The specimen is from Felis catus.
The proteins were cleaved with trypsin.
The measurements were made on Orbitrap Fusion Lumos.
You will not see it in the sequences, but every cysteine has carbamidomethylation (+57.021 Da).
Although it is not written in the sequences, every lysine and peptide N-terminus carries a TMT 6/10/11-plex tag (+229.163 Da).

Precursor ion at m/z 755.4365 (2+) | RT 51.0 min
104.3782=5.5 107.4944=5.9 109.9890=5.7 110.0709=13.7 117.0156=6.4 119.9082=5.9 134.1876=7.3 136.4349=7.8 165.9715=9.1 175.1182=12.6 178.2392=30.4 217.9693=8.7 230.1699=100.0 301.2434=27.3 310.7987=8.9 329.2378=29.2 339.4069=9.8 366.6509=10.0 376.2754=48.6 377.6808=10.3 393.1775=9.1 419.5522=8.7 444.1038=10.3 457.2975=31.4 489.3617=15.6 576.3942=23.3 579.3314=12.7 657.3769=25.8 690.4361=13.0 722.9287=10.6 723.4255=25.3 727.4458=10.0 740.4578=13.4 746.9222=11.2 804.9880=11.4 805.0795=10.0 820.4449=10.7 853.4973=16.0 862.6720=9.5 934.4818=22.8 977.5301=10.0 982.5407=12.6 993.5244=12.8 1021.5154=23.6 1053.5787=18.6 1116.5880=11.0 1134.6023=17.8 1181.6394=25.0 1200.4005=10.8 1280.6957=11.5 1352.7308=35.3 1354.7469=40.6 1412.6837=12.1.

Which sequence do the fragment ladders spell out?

The 2+ precursor at m/z 755.4365 corresponds to a neutral mass of 1508.858 Da.

y ladder (C-terminus first), start = water + proton (19.018):
y1 376.2754: +357.2576 = K(+229.16)
y2 489.3617: +113.0863 = L/I
y3 576.3942: +87.0325 = S
y4 690.4361: +114.0419 = N
y5 853.4973: +163.0612 = Y
y6 982.5407: +129.0434 = E
y7 1053.5787: +71.0380 = A
y8 1181.6394: +128.0607 = Q
Delta (MH+ - last y): 328.23 = V with the terminal +229.16

The b series is read from the N-terminus and starts from a proton (1.007):
b1 329.2378: +328.2305 = V with the terminal +229.16
b2 457.2975: +128.0597 = Q
b4 657.3769: +200.0794 = a gap consistent with A + E
b5 820.4449: +163.0680 = Y
b6 934.4818: +114.0369 = N
b7 1021.5154: +87.0336 = S
b8 1134.6023: +113.0869 = L/I
Final b -> MH+ less water: 357.25 = K(+229.16)

Answer: the peptide is VQAEYNSIK, with calculated mass 1508.860 Da. These steps cannot tell L from I.

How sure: very high, 99%
Peak assignments: whole tag = 230.1699, a1 = 301.2434, b1 = 329.2378, y1 = 376.2754, b2 = 457.2975, y2 = 489.3617, y3 = 576.3942, b4 = 657.3769, y4 = 690.4361, parent-NH3^2 = 746.9222, b5 = 820.4449, y5 = 853.4973, b6 = 934.4818, y6 = 982.5407, a7 = 993.5244, b7 = 1021.5154, y7 = 1053.5787, b8-H2O = 1116.5880, b8 = 1134.6023, y8 = 1181.6394